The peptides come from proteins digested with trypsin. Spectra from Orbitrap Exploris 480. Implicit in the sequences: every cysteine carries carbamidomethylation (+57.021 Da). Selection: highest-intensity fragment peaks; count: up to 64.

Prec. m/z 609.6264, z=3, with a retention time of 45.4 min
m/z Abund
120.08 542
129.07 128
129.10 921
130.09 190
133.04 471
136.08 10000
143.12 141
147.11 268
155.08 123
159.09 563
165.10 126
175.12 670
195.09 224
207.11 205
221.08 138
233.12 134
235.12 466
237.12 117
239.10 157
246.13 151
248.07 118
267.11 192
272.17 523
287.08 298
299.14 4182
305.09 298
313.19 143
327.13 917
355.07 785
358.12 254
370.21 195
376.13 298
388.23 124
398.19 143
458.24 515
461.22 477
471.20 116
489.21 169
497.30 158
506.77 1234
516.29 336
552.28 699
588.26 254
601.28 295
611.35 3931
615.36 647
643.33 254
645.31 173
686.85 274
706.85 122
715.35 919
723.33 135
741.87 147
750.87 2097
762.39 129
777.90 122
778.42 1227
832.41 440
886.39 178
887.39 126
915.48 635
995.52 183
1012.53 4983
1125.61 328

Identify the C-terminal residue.
R = arginine.

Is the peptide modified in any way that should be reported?
None to report.

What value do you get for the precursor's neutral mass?
The calculation (m/z − 1.00728) × 3 returns 1825.857 Da.

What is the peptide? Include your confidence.
#1 YYAGSCLPHYVQNVR	99%

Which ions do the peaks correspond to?
129.07 = internal AG | 133.04 = immonium C(cam) | 136.08 = immonium Y | 175.12 = y1 | 235.12 = internal PH | 248.07 = internal SC | 287.08 = internal GSC-H2O | 299.14 = a2 | 305.09 = internal GSC | 327.13 = b2 | 376.13 = internal AGSC | 388.23 = y3 | 458.24 = y7(2+) | 506.77 = y8(2+) | 516.29 = y4 | 615.36 = y5 | 643.33 = y10(2+) | 686.85 = y11(2+) | 715.35 = y12(2+) | 741.87 = y13-H2O(2+) | 750.87 = y13(2+) | 778.42 = y6 | 832.41 = y14(2+) | 915.48 = y7 | 995.52 = y8-NH3 | 1012.53 = y8 | 1125.61 = y9

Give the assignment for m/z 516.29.
The peak at m/z 516.29 comes from y4, that is, the last 4 residues (QNVR), charge 1+.

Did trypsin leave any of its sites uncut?
Missed sites: 0.

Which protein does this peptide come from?
Complement component C8 beta chain (A0A8P4GIN7), residues 577 to 591 (not unique: other genes encoding it, 3).